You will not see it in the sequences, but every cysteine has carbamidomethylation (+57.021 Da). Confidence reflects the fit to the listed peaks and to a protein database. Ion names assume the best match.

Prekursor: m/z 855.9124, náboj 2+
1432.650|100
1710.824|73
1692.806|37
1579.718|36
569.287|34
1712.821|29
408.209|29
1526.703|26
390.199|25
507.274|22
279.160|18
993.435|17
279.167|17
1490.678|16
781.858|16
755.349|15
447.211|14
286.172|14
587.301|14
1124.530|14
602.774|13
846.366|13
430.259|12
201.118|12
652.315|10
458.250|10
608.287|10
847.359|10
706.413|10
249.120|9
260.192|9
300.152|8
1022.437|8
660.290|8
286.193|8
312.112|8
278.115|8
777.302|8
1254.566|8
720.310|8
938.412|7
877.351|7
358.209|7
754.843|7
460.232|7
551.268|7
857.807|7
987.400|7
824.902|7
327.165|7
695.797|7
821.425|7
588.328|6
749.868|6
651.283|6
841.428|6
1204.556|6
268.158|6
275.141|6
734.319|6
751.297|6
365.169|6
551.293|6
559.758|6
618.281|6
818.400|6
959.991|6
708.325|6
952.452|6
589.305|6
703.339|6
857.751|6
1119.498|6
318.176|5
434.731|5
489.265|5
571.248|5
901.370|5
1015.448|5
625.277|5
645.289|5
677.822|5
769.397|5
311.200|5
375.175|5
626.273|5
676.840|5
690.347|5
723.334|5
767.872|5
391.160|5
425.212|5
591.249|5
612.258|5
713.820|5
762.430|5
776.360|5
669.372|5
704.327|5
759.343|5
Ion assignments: 279.167 = y2 +FL | 408.209 = y3 +E | 507.274 = y4 +V | 706.413 = y6 +KA | 821.425 = y7 +D | 1124.530 = y10 +GDM | 677.822 = y12^2+ +TE | 1526.703 = y14 +TA | 286.172 = b3 +ALT | 458.250 = b5 +AT | 587.301 = b6 +E | 759.343 = b8 +GD | 1204.556 = b12 | 602.774 = b12^2+ | 652.315 = b13^2+ +V | 1432.650 = b14 +E | 1579.718 = b15 +F | 390.199 = y3-18 | 489.265 = y4-18 | 618.281 = y11-18^2+ | 704.327 = y13-18^2+ | 754.843 = y14-18^2+ | 755.349 = y14-17^2+ | 569.287 = b6-18 | 987.400 = b10-18 | 708.325 = b14-17^2+ | 781.858 = b15-17^2+ | 300.152 = int. AVE
Assignment: ALTATEGDMDKAVEFL
How sure: almost certain, 99%
PTMs: none; Theoretical neutral mass: 1709.8182 Da; Explained intensity: 43%; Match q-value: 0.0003; Neutral mass: 1709.810 Da; Specificity: one end was not made by the enzyme

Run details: Protease: trypsin.